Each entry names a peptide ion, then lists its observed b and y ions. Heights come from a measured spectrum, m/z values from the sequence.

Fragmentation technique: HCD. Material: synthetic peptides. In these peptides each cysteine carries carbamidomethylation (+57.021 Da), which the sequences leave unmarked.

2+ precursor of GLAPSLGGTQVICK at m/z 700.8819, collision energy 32
147.11|150 y1; 171.11|599 b2; 242.15|200 b3; 307.14|549 y2; 420.23|260 y3; 519.30|80 y4; 580.31|999 y11(2+); 615.83|120 y12(2+); 647.35|60 y5; 748.40|110 y6
805.42|200 y7; 862.45|969 y8; 975.53|500 y9; 1062.56|559 y10; 1159.61|569 y11; 1230.65|50 y12

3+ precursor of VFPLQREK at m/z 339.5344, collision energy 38
147.11|210 y1; 276.16|30 y2; 337.20|40 y5(2+); 385.73|50 y6(2+); 560.32|609 y4; 673.40|999 y5; 770.45|130 y6

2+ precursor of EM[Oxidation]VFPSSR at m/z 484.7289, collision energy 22
223.62|20 y4(2+); 277.09|90 b2; 297.16|20 y5(2+); 349.18|30 y3; 376.15|70 b3; 420.21|20 y7(2+); 446.24|999 y4; 523.22|30 b4; 593.30|310 y5; 692.37|260 y6

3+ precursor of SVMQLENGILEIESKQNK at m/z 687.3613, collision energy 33
147.11|100 y1; 187.11|999 b2; 261.16|240 y2; 318.15|130 b3; 389.21|220 y3; 423.74|50 y7(2+); 446.21|60 b4; 488.26|60 y8(2+); 517.31|170 y4; 544.80|150 y9(2+)
559.29|50 b5; 604.34|589 y5; 629.85|160 y11(2+); 686.88|360 y12(2+); 733.38|629 y6; 751.40|390 y13(2+); 807.94|739 y14(2+); 846.47|599 y7; 871.97|120 y15(2+); 937.49|240 y16(2+)
957.49|130 b17(2+); 975.51|659 y8; 1088.59|969 y9; 1258.70|250 y11; 1372.74|180 y12

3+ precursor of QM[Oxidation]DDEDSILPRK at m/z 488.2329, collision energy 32
147.11|30 y1; 200.64|50 y3(2+); 257.18|90 y4(2+); 276.10|20 b2; 303.21|30 y2; 313.72|20 y5(2+); 357.24|70 y6(2+); 400.27|999 y3; 414.75|50 y7(2+); 479.27|60 y8(2+)
506.16|20 b4; 513.35|719 y4; 536.79|60 y9(2+); 594.30|190 y10(2+); 626.43|170 y5; 635.20|40 b5; 713.47|120 y6; 750.22|40 b6; 828.49|60 y7; 837.26|40 b7
957.54|10 y8

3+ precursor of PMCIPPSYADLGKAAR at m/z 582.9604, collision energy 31
175.12|30 y1; 229.10|40 b2; 308.20|30 y6(2+); 317.19|10 y3; 365.71|10 y7(2+); 389.13|180 b3; 482.76|40 y9(2+); 502.22|90 b4; 502.31|80 y5; 526.28|30 y10(2+)
574.81|150 y11(2+); 615.39|50 y6; 623.33|999 y12(2+); 679.88|40 y13(2+); 730.42|90 y7; 759.89|10 y14(2+); 783.35|40 b7; 801.46|70 y8; 825.41|30 y15(2+); 964.52|70 y9
1051.55|30 y10; 1132.48|20 b10; 1148.61|70 y11; 1245.66|90 y12

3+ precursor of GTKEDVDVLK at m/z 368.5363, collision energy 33
147.11|999 y1; 159.08|80 b2; 180.14|20 y3(2+); 260.20|829 y2; 266.12|30 b5(2+); 287.17|40 b3; 359.27|220 y3; 373.17|280 b7(2+); 416.21|150 b4; 474.29|539 y4
531.24|639 b5; 573.36|40 y5; 630.31|30 b6; 745.34|40 b7; 817.43|30 y7

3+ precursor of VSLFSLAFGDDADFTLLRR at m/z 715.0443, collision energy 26
175.12|20 y1; 187.11|80 b2; 300.19|50 b3; 403.26|40 y6(2+); 447.26|50 b4; 496.29|40 y8(2+); 553.80|40 y9(2+); 639.83|140 y11(2+); 713.36|410 y12(2+); 718.41|30 b7
748.88|859 y13(2+); 805.42|480 y14(2+); 805.50|40 y6; 848.94|999 y15(2+); 922.47|789 y16(2+); 979.01|240 y17(2+); 1022.53|250 y18(2+)

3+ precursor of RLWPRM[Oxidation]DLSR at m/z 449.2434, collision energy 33
175.12|722 y1; 228.64|108 b3(2+); 262.15|200 y2; 270.19|200 b2; 355.22|323 b5(2+); 375.24|999 y3; 445.73|277 y7(2+); 456.27|891 b3; 486.25|538 b7(2+); 490.26|476 y4
538.77|108 y8(2+); 542.79|154 b8(2+); 586.31|108 b9(2+); 595.31|200 y9(2+); 637.30|123 y5; 890.45|61 y7